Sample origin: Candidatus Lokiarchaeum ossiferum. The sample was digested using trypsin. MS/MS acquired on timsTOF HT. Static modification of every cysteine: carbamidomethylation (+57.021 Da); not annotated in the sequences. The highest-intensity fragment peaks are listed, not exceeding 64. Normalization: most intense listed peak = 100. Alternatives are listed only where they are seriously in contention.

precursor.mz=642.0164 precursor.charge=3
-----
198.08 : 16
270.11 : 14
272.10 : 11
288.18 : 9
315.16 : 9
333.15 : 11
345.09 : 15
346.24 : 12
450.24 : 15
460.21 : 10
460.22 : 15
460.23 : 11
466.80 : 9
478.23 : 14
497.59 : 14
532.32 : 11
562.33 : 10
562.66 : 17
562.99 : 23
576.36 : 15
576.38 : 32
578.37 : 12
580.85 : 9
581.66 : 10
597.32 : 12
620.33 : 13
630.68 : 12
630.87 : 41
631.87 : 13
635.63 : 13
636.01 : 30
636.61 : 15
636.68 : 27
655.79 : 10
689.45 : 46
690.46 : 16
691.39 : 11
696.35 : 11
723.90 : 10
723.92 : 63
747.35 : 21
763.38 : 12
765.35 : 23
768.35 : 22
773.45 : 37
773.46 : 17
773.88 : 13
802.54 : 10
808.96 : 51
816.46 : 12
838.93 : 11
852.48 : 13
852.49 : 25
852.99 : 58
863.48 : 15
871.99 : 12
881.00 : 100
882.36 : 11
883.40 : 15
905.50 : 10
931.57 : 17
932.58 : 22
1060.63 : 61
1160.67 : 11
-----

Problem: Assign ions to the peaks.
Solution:
576.38,y5
689.45,y6 +I
802.54,y7 +I
931.57,y8 +E
1060.63,y9 +E
630.87,y11(2+) +TV
723.92,y12(2+) +W
773.45,y13(2+) +V
808.96,y14(2+) +A
852.49,y15(2+) +S
881.00,y16(2+) +G
478.23,b5
765.35,b7 +WT
871.99,y16-18(2+)
460.22,b5-18
747.35,b7-18
636.01,p-18(3+)
315.16,internal-GSAV

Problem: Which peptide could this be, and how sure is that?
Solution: YGSAVWTVEEIITLSKK - 99%

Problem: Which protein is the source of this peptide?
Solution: Exosome complex component Rrp42 (NEF87_002549, A0ABY6HUP0), residues 236 to 252.

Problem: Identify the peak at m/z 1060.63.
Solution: The ion observed at m/z 1060.63 is y9. It represents the last 9 residues (EEIITLSKK), charge 1+.